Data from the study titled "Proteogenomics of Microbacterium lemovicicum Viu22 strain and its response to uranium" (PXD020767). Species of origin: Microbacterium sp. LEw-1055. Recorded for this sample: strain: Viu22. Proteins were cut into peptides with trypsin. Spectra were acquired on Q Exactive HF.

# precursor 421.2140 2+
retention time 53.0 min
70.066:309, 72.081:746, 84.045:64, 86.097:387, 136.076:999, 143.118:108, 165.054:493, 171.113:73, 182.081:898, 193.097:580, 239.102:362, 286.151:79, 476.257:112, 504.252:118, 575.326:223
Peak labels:
imm. V	72.081
imm. E-H2O	84.045
imm. Y	136.076
int(AV-CO)	143.118
int(AV)	171.113
y1	182.081
y2	239.102
b2	286.151
b4	504.252
Candidate: ERFAVGY (99%)
PTMs: none | Calculated monoisotopic mass: 840.4130 Da | Bond coverage: 4 of 6 | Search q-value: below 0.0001 | Neutral mass: 840.413 Da